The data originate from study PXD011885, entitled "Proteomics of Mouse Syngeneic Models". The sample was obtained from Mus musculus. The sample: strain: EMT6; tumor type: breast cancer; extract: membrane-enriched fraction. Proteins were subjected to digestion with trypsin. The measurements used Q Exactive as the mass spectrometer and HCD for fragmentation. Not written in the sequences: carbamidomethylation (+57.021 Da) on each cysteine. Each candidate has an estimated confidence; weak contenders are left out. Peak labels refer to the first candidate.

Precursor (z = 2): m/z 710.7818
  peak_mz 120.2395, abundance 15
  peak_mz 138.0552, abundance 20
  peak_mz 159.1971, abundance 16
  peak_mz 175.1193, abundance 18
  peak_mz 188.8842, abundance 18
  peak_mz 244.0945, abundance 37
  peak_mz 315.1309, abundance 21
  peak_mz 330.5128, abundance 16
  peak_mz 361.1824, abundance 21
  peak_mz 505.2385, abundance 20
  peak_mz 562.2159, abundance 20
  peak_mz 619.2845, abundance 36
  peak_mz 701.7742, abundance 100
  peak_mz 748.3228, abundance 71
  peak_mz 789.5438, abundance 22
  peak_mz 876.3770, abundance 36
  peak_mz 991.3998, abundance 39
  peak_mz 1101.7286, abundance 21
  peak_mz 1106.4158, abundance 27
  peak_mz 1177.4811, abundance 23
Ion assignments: 175.12 is y1 +R; 361.18 is y3 +GE; 505.24 is y5 +GS; 619.28 is y6 +N; 748.32 is y7 +E; 876.38 is y8 +Q; 991.40 is y9 +D; 1106.42 is y10 +D; 1177.48 is y11 +A; 244.09 is b2 +QD; 315.13 is b3 +A; 701.77 is p-H2O^2
Leading candidate: QDADDQENGSGER
Match confidence: almost certain, 99%
Not ruled out: none found
Precursor mass error: -0.6 ppm
Explained intensity: 75%
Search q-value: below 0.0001
Taxon: Mus musculus
Observed mass: 1419.549 Da